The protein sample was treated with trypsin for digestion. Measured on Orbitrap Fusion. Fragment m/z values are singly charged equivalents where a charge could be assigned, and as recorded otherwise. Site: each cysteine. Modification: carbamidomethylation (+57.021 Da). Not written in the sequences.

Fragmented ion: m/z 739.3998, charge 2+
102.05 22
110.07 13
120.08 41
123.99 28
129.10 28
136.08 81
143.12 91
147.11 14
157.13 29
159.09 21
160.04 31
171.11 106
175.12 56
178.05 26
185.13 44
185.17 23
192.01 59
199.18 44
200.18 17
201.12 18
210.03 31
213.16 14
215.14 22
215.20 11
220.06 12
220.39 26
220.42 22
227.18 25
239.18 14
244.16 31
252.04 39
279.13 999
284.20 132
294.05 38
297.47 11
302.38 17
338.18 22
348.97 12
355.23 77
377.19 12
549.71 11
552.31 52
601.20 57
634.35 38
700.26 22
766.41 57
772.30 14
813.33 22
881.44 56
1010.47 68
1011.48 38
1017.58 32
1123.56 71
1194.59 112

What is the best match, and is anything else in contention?
* AVIALEDVDTIYR (99%)

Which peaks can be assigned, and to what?
immonium E (102.05); immonium Y (136.08); a2 (143.12); b2 (171.11); y1 (175.12); b3 (284.20); y2 (338.18); b4 (355.23); y4 (552.31); y6 (766.41); y7 (881.44); y8 (1010.47); y9 (1123.56); y10 (1194.59)

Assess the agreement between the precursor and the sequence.
Calculation gives m/z 739.3985, hence an error of +1.8 ppm.

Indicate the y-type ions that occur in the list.
y1, y2, y4, y6, y7, y8, y9 and y10.

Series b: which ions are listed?
b2, b3 and b4.